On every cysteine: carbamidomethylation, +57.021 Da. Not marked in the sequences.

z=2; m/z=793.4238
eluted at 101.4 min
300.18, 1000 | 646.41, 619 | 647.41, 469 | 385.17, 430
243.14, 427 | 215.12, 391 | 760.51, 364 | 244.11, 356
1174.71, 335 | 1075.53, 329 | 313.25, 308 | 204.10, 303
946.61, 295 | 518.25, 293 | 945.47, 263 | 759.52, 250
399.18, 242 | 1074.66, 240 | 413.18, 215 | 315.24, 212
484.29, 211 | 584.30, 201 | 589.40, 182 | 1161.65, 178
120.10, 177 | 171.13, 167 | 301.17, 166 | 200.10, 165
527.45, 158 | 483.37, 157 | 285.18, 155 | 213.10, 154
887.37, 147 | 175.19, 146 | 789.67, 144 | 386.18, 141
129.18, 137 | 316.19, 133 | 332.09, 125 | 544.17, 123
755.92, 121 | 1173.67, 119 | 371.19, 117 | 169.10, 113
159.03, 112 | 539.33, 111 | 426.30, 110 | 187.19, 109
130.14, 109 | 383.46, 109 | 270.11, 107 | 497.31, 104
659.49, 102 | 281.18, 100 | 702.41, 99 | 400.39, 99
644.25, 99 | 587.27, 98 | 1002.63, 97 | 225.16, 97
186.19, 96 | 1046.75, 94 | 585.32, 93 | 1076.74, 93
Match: LEGLVEWLGAWQGK
How sure: secure, 99%
Alternatives: none in contention
Formula: C75H112N18O20
Calculated monoisotopic mass: 1584.8300 Da
Bonds covered: 11 of 13
Ion assignments:
129.18	y1-H2O
159.03	imm W
186.19	y2-H2O
187.19	y2-NH3
204.10	y2
215.12	a2
225.16	b2-H2O
243.14	b2
300.18	b3
332.09	y3
385.17	a4
413.18	b4
484.29	a5
518.25	y4
589.40	y5
646.41	y6
759.52	y7
945.47	y8
1074.66	y9
1173.67	y10

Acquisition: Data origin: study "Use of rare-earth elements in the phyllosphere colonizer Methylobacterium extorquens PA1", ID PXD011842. Organism(s): Methylorubrum extorquens PA1. Sample details: strain: PA1; material: bacterial cells. The proteins were cleaved with trypsin. Instrument: Orbitrap Fusion (fragmentation by HCD). Low-resolution MS/MS; allow 0.5 m/z on fragment masses.